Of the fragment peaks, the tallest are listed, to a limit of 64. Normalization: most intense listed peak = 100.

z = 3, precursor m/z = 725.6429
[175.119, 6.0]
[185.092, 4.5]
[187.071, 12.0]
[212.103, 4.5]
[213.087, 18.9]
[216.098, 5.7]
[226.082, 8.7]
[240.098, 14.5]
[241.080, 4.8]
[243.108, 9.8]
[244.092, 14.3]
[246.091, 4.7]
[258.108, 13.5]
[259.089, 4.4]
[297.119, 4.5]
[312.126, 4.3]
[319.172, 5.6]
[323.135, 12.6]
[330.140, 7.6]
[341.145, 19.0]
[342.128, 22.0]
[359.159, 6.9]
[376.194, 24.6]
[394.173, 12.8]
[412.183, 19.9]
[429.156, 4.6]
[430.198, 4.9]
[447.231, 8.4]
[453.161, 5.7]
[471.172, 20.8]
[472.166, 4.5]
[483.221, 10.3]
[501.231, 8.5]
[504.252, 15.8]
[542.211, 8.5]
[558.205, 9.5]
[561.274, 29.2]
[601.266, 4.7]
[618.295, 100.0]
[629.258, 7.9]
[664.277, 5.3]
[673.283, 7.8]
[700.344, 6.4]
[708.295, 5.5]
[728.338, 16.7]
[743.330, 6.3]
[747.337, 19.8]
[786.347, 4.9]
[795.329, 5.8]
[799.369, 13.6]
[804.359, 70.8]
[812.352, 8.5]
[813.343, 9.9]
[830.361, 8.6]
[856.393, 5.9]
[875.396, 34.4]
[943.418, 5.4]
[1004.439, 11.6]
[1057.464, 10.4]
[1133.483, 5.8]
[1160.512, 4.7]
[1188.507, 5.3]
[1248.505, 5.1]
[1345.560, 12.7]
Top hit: EQTAANQSPDEEAGEGGGAGGSR (99%)
Mods: none
Assigned peaks: y8 618.295, y10 804.359, y11 875.396, y7 561.274, y4 376.194, b3-NH3 342.128, internal PDEE 471.172, b4-H2O 412.183, y9 747.337, b3-H2O 341.145, internal PD 213.087, y6 504.252, b2-H2O 240.098, internal GEG 244.092, b2 258.108, y10-NH3^2+ 394.173, y15 1345.560, internal GE 187.071, y12 1004.439, b5-H2O 483.221, b8-NH3 813.343, internal NQ 243.108, internal GEG-H2O 226.082, b8 830.361, b5 501.231, internal PDEEA 542.211, b8-H2O 812.352, y5 447.231, y15^2+ 673.283, internal NQS 330.140, b3 359.159, b7 743.330, y1 175.119, y13 1133.483, internal QS 216.098, y3 319.172, y15-H2O^2+ 664.277, y14 1248.505, y10-H2O 786.347, b2-NH3 241.080, y8-NH3 601.266, internal SP 185.092

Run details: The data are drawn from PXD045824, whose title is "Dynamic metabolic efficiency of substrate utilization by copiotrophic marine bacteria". Organisms in this study: Alteromonas macleodii and Ruegeria pomeroyi DSS-3. Sample details: strain: DSS-3; material: cells; medium: glucose + acetate. Digestion: trypsin. The instrument was Orbitrap Fusion.